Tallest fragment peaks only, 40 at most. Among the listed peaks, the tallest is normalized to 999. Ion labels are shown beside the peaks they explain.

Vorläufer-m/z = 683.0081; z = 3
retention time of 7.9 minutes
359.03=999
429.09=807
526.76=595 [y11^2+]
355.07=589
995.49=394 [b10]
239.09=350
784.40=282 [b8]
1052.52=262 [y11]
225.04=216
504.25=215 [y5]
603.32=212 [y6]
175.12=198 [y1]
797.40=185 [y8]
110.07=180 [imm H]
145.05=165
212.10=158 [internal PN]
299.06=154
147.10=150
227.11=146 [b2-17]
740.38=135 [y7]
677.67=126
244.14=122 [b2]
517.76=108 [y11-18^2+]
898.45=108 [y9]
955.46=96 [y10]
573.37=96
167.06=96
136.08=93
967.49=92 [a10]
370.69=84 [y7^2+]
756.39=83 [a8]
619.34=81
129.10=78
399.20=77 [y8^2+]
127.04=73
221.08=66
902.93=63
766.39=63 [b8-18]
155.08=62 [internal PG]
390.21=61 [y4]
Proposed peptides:
- SRPPTASSPNPGTGHVNAGSR [0.99]
Chemical formula: C83H135N31O30 | Monoisotopic mass: 2045.9991 Da | Intensity explained: 48% | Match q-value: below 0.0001 | From protein: Uncharacterized protein (CHLRE_02g091900v5, A0A2K3E1D8) | Species: Chlamydomonas reinhardtii | Order not fixed by the main ion series: S1-R2, P3-S8, P9-N10, A18-S20

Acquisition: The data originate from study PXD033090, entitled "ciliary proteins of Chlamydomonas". The material is from Chlamydomonas reinhardtii. Experimental condition: strain: 21gr (CC-1690, mt+); genotype: wild type; material: cilia. Digestion was done with trypsin. Mass spectrometer Q Exactive HF, fragmentation HCD.